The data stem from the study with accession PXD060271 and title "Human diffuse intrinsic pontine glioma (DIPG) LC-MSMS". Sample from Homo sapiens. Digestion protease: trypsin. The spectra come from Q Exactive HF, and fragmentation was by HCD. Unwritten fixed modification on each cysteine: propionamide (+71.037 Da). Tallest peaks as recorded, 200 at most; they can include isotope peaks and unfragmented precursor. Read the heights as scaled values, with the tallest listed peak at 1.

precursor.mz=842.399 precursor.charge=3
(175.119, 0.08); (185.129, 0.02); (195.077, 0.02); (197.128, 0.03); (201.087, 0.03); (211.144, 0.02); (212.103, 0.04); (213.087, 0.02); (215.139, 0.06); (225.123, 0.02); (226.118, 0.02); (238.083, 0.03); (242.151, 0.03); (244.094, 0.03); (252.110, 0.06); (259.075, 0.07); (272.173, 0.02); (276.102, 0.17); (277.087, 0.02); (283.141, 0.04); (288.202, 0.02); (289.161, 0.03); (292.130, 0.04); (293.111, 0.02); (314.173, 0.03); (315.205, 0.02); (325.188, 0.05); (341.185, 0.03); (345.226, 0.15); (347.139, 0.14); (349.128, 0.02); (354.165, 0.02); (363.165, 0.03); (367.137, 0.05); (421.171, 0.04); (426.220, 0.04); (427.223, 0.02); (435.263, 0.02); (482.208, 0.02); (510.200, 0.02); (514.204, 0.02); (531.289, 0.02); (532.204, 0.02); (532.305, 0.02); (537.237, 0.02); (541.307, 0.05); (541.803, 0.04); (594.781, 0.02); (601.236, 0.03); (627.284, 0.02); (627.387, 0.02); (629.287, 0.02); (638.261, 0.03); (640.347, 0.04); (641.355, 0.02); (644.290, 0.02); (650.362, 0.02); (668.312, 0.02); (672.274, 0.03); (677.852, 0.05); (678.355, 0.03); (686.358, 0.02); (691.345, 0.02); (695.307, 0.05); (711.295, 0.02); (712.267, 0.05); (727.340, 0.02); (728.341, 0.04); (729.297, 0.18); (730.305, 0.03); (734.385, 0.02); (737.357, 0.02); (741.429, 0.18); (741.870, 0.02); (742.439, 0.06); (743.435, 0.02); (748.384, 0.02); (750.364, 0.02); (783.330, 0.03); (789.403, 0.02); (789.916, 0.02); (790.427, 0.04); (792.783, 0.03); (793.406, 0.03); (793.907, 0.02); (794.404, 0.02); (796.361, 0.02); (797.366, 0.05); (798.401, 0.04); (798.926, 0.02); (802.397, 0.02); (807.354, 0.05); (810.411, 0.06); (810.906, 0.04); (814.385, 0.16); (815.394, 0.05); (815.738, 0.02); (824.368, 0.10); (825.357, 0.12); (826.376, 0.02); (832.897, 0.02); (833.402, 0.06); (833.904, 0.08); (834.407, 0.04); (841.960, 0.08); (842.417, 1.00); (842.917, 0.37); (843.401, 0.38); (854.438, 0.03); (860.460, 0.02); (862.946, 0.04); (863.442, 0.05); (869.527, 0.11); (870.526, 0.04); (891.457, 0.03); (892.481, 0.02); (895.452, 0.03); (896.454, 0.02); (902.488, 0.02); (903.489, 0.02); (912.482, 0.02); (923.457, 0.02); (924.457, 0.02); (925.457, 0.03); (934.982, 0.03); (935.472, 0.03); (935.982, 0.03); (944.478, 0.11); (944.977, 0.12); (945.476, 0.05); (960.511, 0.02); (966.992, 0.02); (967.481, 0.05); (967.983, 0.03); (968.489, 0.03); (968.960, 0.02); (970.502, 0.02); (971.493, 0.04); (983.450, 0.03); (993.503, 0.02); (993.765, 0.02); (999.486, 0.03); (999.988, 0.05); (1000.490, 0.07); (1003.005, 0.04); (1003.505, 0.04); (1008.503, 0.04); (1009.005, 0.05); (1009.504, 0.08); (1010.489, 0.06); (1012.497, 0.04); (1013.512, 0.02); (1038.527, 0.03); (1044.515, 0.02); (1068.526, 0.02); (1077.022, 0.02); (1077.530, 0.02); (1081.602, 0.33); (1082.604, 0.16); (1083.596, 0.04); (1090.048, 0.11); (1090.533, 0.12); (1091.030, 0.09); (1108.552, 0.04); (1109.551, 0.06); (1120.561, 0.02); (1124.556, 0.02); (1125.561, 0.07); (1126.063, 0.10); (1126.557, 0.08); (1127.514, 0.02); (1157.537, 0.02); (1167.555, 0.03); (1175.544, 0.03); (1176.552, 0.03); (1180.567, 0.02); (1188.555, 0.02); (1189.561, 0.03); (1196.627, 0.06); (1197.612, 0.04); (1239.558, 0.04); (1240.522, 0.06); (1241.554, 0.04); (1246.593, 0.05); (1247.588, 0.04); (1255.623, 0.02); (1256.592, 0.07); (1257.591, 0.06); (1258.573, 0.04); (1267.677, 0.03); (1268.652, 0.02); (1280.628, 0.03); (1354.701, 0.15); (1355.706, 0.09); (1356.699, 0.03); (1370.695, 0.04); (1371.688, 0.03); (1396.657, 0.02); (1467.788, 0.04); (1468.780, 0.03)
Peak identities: 1081.602 [y(10)], 741.429 [y(7)], 276.102 [b(2)], 1082.604 [y(10) 13C], 345.226 [y(3)], 1354.701 [y(13)], 347.139 [b(3)], 944.977 [y(17)²⁺ 13C], 869.527 [y(8)], 944.478 [y(17)²⁺], 1090.048 [y(19)²⁺], 1126.063 [y(20)²⁺ 13C], 1355.706 [y(13) 13C], 175.119 [y(1)], 1126.557 [y(20)²⁺ 13C2], 1009.504 [y(18)²⁺ 13C2], 1000.490 [y(18)-NH3²⁺ 13C], 1125.561 [y(20)²⁺], 259.075 [b(2)-NH3], 1196.627 [y(11)], 1240.522 [b(10)-H2O], 541.307 [y(10)²⁺], 677.852 [y(13)²⁺], 999.988 [y(18)-NH3²⁺], 945.476 [y(17)²⁺ 13C2], 863.442 [y(16)²⁺ 13C], 1009.005 [y(18)²⁺ 13C], 1008.503 [y(18)²⁺], 421.171 [internal QYE], 870.526 [y(8) 13C], 283.141 [b(3)-CH4SO], 212.103 [b(2)-CH4SO], 292.130 [internal YQ], 1467.788 [y(14)], 862.946 [y(16)²⁺], 638.261 [b(5)], 1468.780 [y(14) 13C], 242.151 [internal QI], 935.982 [y(17)-H2O²⁺ 13C], 935.472 [y(17)-H2O²⁺], 678.355 [y(13)²⁺ 13C], 314.173 [y(6)-NH3²⁺], 244.094 [internal ADG], 1267.677 [y(12)], 1356.699 [y(13) 13C2], 341.185 [internal PDK], 854.438 [y(16)-NH3²⁺], 363.165 [internal QAY], 734.385 [y(14)²⁺], 288.202 [y(2)], 789.916 [y(15)-NH3²⁺], 213.087 [internal DP], 185.129 [internal LA], 531.289 [y(5)], 482.208 [a(4)], 293.111 [internal YE], 532.305 [y(10)-H2O²⁺], 1180.567 [y(21)-H2O²⁺], 435.263 [y(8)²⁺], 510.200 [b(4)], 211.144 [internal PL]
Hits:
1. M(ox)QAYQYEQISADPDKPLADGIR | 90%
Modifications: oxidation on M1 | Elemental formula: C109H169N29O38S | Matched intensity: 36% | Backbone bonds with an ion: 16 of 21 | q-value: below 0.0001 | Measured neutral mass: 2524.175 Da